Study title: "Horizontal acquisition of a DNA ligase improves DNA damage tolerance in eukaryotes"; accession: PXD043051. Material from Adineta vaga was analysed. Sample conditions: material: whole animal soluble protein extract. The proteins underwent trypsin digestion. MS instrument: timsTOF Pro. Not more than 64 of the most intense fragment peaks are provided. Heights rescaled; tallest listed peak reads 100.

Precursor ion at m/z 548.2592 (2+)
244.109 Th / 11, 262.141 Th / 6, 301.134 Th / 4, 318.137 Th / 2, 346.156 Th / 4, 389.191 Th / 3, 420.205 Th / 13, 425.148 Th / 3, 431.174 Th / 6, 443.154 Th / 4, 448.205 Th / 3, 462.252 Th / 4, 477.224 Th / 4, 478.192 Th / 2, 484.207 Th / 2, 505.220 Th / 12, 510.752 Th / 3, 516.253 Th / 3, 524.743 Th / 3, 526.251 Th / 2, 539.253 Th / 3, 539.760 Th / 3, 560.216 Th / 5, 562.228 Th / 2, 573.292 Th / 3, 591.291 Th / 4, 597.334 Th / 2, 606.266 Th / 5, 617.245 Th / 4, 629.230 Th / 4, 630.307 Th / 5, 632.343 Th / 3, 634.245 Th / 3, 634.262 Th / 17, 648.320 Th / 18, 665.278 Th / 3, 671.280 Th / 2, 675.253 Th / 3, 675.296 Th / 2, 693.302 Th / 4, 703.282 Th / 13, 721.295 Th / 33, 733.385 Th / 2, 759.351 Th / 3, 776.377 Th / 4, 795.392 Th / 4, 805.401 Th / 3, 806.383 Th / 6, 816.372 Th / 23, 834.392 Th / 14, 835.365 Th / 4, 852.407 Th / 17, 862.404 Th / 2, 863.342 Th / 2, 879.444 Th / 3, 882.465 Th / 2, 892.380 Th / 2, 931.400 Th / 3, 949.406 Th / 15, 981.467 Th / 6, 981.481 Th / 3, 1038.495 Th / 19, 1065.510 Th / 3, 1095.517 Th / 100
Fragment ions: y_2 (262.14), y_5 (591.29), y_6^2 (389.19), y_8 (981.47), y_9 (1038.50), b_5 (505.22), b_6 (606.27), b_7 (721.30), b_8 (834.39), b_9 (949.41), y_5-H2O (573.29), y_9-H2O^2 (510.75), b_3-H2O (244.11), b_4-H2O (301.13), b_7-H2O (703.28), b_8-H2O (816.37), b_9-H2O (931.40), a_5 (477.22), a_7 (693.30), a_8 (806.38), prec-H2O^2 (539.25), prec (1095.52)
Peptide matches:
* GGFGWTDIDK [0.99]
Mods: none; Monoisotopic mass: 1094.5033 Da; Mass error: +0.5 ppm; Matched intensity: 62%; Bonds covered: 8 of 9; Measured neutral mass: 1094.504 Da